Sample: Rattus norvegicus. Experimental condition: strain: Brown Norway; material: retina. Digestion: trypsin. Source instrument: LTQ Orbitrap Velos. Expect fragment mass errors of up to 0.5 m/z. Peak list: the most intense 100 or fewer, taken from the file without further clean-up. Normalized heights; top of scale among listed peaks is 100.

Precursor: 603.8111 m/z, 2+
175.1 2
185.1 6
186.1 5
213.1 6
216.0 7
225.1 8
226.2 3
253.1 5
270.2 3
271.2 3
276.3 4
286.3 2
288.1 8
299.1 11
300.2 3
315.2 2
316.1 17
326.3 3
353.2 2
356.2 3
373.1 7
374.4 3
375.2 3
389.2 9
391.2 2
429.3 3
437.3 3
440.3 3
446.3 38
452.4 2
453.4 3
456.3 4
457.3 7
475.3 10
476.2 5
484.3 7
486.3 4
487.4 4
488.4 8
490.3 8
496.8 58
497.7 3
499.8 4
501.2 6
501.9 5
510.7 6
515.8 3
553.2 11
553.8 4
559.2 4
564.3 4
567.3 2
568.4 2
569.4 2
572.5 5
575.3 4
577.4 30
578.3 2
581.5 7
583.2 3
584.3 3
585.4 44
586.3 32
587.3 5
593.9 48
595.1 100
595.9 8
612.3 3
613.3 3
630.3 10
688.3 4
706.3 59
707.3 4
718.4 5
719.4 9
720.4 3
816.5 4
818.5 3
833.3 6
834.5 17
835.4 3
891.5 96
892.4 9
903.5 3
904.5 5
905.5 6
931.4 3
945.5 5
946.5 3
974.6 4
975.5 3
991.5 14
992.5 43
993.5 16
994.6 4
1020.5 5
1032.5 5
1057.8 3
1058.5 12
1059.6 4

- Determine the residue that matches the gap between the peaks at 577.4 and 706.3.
  Measured gap 128.9 versus residue mass 129.0: a match to glutamate (E).

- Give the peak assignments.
  y1 = 175.1, y2 = 276.3, y3 = 389.2, y4 = 490.3, y5 = 577.4, y6 = 706.3, y7 = 834.5, y8 = 891.5, y8²⁺ = 446.3, y9 = 1020.5, b2 = 316.1, b3 = 373.1, b4 = 501.2, b5 = 630.3, b8 = 931.4, b9 = 1032.5, y6-H2O = 688.3, y7-H2O = 816.5, b2-NH3 = 299.1, b4-NH3 = 484.3, b5-H2O = 612.3, a2 = 288.1, precursor-H2O²⁺ = 595.1, y5 M+1 = 578.3, y6 M+1 = 707.3, y7 M+1 = 835.4, y8 M+1 = 892.4

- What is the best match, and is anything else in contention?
  WEGKESTITR
Conf.: 0.99